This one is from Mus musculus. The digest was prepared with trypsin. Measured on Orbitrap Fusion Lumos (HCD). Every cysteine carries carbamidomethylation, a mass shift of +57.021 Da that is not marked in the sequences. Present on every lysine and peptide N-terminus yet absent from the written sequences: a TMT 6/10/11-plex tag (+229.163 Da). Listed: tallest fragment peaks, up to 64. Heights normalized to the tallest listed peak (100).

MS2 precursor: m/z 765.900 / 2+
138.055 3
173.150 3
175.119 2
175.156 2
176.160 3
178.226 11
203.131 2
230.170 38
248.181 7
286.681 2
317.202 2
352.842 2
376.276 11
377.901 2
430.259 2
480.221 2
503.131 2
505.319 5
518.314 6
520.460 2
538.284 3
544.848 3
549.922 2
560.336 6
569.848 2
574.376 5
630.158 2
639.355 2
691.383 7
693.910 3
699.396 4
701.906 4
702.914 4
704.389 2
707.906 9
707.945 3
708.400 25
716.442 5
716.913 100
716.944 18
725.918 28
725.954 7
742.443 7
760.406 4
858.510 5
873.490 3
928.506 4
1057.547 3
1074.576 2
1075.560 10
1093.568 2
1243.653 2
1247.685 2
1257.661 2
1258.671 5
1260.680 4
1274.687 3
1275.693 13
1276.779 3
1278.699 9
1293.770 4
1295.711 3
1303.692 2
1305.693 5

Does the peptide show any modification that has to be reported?
Yes - phosphorylation on S5.

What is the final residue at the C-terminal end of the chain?
That is lysine (K).

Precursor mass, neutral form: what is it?
Applying (m/z − 1.00728) × 2 yields 1529.785 Da.

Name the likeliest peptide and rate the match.
* SSRLS[Phospho]GEEK, 99%

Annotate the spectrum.
230.17 = cleaved tag | 317.20 = b1 | 376.28 = y1 | 505.32 = y2 | 560.34 = b3 | 691.38 = y4 | 716.91 = prec-H3PO4++ | 742.44 = b5-H3PO4 | 760.41 = y5-H3PO4 | 873.49 = y6-H3PO4 | 928.51 = b7-H3PO4 | 1057.55 = b8-H3PO4

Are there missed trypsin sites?
1 left uncut: after R3.